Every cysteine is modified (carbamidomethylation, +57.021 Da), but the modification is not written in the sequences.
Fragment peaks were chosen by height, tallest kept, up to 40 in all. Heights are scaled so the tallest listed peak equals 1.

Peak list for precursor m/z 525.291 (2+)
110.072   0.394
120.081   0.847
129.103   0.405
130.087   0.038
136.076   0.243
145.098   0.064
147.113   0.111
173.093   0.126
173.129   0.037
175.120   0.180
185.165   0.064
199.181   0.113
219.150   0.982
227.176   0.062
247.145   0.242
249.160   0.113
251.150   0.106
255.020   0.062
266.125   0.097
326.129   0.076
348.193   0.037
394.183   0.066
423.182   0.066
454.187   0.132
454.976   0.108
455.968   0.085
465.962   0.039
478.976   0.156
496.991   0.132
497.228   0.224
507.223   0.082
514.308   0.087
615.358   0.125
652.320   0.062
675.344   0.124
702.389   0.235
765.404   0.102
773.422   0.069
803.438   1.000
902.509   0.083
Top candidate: FVTSTNPRK
Match confidence: very high, 99%
Chemical formula: C46H76N14O14 | Calculated monoisotopic mass: 1048.5665 Da
Assignments: immonium F = 120.08, y1-H2O = 129.10, y1-NH3 = 130.09, y1 = 147.11, a2 = 219.15, b2 = 247.15, b3 = 348.19, y4 = 514.31, y5 = 615.36, y6 = 702.39, y7 = 803.44, y8 = 902.51

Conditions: The sample was obtained from Homo sapiens. MS/MS fragmentation: HCD.